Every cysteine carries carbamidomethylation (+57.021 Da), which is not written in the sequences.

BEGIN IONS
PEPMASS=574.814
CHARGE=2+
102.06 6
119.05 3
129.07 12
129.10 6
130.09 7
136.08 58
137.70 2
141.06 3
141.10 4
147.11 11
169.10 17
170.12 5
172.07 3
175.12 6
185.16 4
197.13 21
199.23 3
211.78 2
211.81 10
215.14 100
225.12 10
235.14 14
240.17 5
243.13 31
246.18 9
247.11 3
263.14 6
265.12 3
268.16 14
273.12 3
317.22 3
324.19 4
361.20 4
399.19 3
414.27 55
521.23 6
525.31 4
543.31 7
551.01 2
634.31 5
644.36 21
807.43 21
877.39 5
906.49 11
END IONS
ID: EIVYTEPAVK (99%)
Explained intensity: 80%
Backbone bonds with an ion: 8 of 9
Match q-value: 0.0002
Source protein: Elongation factor P (efp, Q0K8N9)
Protein's organism: Cupriavidus necator
Identified fragments: 147.11 is y1, 246.18 is y2, 317.22 is y3, 414.27 is y4, 543.31 is y5, 644.36 is y6, 807.43 is y7, 906.49 is y8, 243.13 is b2, 129.10 is y1-18, 130.09 is y1-17, 525.31 is y5-18, 225.12 is b2-18, 324.19 is b3-18, 102.06 is a1, 215.14 is a2, 141.10 is int. PA-28, 169.10 is int. PA, 235.14 is int. VY-28, 247.11 is int. YT-18, 263.14 is int. VY, 265.12 is int. YT, 268.16 is int. PAV, 399.19 is int. TEPA, 136.08 is Imm-Y

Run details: The sample was sourced from Cupriavidus necator H16. The sample: strain: Re2058/pCB113 (derived from H16); material: promoter pull-down eluate from crude protein extract; medium: mineral salts medium with canola oil and urea; treatment: promoter DNA pull-down. The sample was digested using trypsin. Acquired on Q Exactive HF. The peak lists were processed by MaxQuant, which moves fragments of known charge to their 1+ m/z.